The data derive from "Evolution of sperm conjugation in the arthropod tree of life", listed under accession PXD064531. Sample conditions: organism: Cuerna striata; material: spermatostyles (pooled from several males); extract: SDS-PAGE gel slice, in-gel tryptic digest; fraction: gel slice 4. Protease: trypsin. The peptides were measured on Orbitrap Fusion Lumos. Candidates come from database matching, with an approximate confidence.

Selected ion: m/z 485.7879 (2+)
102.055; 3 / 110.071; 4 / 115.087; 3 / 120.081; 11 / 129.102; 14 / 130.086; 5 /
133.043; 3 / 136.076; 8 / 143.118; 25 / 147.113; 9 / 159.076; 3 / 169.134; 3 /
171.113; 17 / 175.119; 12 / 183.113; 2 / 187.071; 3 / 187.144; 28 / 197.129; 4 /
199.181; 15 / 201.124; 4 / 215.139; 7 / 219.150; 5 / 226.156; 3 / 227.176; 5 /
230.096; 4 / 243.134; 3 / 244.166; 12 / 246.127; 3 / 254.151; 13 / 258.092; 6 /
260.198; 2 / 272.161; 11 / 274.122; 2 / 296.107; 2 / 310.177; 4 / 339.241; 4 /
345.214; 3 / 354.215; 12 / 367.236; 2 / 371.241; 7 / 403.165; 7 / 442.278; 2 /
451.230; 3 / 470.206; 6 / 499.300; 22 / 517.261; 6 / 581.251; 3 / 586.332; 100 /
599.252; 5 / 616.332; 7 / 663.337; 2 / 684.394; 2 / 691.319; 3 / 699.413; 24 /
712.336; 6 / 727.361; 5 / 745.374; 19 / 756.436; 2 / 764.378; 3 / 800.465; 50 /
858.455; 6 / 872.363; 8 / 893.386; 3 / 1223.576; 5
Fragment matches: 175.12 -> y(1) +R; 371.24 -> y(3) +PV; 442.28 -> y(4) +A; 499.30 -> y(5) +G; 586.33 -> y(6) +S; 699.41 -> y(7) +I; 800.47 -> y(8) +T; 171.11 -> b(2) +AV; 272.16 -> b(3) +T; 354.22 -> y(3)-NH3; 254.15 -> b(3)-H2O; 367.24 -> b(4)-H2O; 143.12 -> a(2); 244.17 -> a(3); 169.13 -> internal-PV-CO; 183.11 -> internal-VT-H2O; 187.14 -> internal-TI-CO; 197.13 -> internal-PV; 201.12 -> internal-VT; 215.14 -> internal-TI
Peptide: AVTISGAPVR (99%)
Modified residues: none; Calculated monoisotopic mass: 969.5607 Da; Backbone bonds with an ion: 7 of 9; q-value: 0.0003; Source protein: Death-associated protein 1 (g.22126, A0A1B6ENU7); Position in protein: 55-64; Order not shown by the fragments: A1-V2, P8-V9